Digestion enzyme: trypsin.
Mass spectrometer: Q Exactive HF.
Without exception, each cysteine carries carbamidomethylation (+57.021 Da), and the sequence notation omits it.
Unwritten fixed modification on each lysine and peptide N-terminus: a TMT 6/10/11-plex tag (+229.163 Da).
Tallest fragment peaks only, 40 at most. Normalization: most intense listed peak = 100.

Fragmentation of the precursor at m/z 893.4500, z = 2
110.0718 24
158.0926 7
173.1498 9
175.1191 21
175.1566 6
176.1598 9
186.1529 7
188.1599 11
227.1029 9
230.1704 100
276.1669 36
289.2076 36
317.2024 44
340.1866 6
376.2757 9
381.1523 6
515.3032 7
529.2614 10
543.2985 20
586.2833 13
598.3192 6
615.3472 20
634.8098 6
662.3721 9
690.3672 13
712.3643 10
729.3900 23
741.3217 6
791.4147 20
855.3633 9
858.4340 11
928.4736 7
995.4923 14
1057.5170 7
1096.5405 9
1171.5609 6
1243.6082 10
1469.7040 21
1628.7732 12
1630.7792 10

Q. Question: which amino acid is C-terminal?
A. It is arginine (R).

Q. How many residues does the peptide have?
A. Residues: 13.

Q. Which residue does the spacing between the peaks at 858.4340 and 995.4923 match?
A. The step is 137.0583; histidine (H) has residue mass 137.0589 and matches it.

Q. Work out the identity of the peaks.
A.
y1 +R: 175.1191
y2 +T: 276.1669
y5 +PLE: 615.3472
y6 +N: 729.3900
y7 +E: 858.4340
y8 +H: 995.4923
y9 +T: 1096.5405
y10 +F: 1243.6082
y12 +PE: 1469.7040
b1 +S: 317.2024
b3 +PE: 543.2985
b4 +F: 690.3672
b5 +T: 791.4147
b6 +H: 928.4736
b7 +E: 1057.5170
b7^2+: 529.2614
b8 +N: 1171.5609
b8^2+: 586.2833
b9^2+ +P: 634.8098
y1-NH3: 158.0926
y5-NH3: 598.3192
y6-NH3: 712.3643
a1: 289.2076
a3: 515.3032
a4: 662.3721
internal-PE: 227.1029
internal-PLE: 340.1866
internal-HEN: 381.1523
internal-PEFTHE: 741.3217
H immonium: 110.0718
intact tag: 230.1704

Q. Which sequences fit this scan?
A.
1) SPEFTHENPLETR, strong

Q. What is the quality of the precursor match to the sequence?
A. Expected m/z 893.4521; deviation -2.3 ppm.